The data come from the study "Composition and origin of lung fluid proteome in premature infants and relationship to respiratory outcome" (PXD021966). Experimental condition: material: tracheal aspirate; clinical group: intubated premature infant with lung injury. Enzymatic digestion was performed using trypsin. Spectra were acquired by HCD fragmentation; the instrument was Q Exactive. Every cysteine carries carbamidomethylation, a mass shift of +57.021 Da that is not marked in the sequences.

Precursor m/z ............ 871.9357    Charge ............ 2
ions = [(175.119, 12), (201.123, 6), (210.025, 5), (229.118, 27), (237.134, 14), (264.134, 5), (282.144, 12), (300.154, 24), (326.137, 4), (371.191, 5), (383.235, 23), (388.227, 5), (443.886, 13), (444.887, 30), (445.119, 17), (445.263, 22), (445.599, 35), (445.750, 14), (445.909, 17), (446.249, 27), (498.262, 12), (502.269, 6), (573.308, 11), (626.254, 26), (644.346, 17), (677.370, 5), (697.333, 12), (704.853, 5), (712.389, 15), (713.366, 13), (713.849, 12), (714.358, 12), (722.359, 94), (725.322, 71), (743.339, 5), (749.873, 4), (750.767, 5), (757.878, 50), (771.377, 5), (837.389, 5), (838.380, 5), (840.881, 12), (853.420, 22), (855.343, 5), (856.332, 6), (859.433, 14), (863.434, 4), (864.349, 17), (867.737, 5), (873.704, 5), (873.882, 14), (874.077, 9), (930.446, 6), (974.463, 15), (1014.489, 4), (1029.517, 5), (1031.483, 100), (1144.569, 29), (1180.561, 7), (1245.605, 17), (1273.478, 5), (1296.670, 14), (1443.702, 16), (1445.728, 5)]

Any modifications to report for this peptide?
Nope.

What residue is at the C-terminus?
That is arginine (R).

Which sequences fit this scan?
VEAPTTLGDNTAANNVR
P(correct): 0.99
Lower-ranked matches: nothing close

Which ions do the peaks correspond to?
- 1031.483: y10+
- 722.359: y14++
- 757.878: y15++
- 1144.569: y11+
- 229.118: b2+
- 300.154: b3+
- 644.346: y6+
- 1245.605: y12+
- 1443.702: y14+
- 974.463: y9+
- 712.389: b7+
- 859.433: y8+
- 713.366: y14-H2O++
- 282.144: b3-H2O+
- 498.262: b5+
- 713.849: y14-NH3++
- 175.119: y1+
- 573.308: y5+
- 201.123: a2+
- 502.269: y4+
- 388.227: y3+
- 371.191: internal APTT

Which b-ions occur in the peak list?
b2, b3, b5 and b7.